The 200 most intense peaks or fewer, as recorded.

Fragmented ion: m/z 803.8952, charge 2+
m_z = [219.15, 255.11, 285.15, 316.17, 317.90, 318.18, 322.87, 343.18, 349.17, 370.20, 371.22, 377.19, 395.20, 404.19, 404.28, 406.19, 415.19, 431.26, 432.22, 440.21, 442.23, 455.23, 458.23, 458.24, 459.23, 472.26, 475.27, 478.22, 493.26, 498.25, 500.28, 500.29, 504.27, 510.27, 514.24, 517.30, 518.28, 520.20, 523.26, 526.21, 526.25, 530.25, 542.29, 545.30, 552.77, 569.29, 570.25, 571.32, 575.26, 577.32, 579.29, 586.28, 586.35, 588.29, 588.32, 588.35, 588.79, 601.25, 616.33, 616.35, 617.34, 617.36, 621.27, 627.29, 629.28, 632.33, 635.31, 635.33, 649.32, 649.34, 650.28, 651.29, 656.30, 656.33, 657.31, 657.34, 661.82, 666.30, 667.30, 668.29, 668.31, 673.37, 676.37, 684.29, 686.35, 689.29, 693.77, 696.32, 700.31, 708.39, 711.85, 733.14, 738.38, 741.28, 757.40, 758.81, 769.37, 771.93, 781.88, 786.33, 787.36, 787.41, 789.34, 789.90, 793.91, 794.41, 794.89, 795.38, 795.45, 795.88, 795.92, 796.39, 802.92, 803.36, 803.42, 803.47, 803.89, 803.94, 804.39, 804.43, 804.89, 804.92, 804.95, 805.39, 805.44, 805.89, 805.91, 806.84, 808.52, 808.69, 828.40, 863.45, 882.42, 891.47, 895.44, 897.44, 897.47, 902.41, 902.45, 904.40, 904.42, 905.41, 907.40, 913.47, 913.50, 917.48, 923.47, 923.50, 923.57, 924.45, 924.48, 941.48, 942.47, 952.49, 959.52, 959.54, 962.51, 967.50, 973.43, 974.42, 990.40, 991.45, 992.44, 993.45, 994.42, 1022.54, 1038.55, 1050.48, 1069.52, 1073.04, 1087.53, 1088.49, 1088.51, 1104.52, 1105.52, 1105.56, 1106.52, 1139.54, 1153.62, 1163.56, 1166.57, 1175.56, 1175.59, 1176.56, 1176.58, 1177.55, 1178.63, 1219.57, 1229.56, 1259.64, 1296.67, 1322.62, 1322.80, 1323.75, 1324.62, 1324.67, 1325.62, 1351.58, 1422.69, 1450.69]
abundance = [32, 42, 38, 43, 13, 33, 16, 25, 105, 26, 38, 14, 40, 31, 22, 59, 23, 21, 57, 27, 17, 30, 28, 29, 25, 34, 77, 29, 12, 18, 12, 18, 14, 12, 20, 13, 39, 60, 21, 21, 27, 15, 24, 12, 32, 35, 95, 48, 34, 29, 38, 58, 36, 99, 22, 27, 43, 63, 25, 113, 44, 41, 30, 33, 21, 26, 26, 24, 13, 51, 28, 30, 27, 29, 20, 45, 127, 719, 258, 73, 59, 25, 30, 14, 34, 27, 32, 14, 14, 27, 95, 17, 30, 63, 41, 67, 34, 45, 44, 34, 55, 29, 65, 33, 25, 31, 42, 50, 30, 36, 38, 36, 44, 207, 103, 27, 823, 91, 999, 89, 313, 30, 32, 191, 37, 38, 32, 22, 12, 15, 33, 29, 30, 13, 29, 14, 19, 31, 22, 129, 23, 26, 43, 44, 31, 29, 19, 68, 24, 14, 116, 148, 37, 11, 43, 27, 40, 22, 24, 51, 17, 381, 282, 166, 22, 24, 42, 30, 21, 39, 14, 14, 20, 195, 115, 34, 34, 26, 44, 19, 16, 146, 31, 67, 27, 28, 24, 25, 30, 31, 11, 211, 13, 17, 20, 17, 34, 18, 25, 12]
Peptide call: GQVFALSTHPYGC[Propionamide]R (prob. 99%)
Modifications: propionamide on C13
Chemical formula: C71H107N21O20S
Theoretical neutral mass: 1605.7722 Da
Error: +2.3 ppm
Share of listed intensity explained: 55%
Bond coverage: 9 of 13
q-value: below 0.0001
Source protein: Pumilio homolog 1 (PUM1, Q14671)
Ion assignments:
349.17  y2
406.19  y3
666.30  y5
904.40  y7
991.45  y8
1104.52  y9
552.77  y9^2+
1175.56  y10
588.29  y10^2+
1322.62  y11
661.82  y11^2+
285.15  b3
432.22  b4
616.35  b6
941.48  b9
1038.55  b10
786.33  y6-17
973.43  y8-18
974.42  y8-17
579.29  y10-18^2+
686.35  b7-17
787.41  b8-17
923.47  b9-18
924.45  b9-17
588.35  a6
794.89  precursor-18^2+
795.38  precursor-17^2+
803.89  precursor^2+
318.18  int VFA
431.26  int VFAL
588.79  y10^2+ isotope
667.30  y5 isotope
668.31  y5 2nd isotope
795.88  precursor-17^2+ isotope
804.39  precursor^2+ isotope
804.89  precursor^2+ 2nd isotope
805.39  precursor^2+ 3rd isotope
905.41  y7 isotope
992.44  y8 isotope
993.45  y8 2nd isotope
1105.52  y9 isotope
1106.52  y9 2nd isotope
1176.56  y10 isotope

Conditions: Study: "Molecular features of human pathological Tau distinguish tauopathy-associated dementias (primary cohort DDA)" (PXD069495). The origin of the sample is Homo sapiens. Recorded for this sample: material: cerebral cortex; clinical group: chronic traumatic encephalopathy; extract: sarkosyl-insoluble fraction. The enzyme used for digestion was trypsin. The spectra were recorded on timsTOF Pro.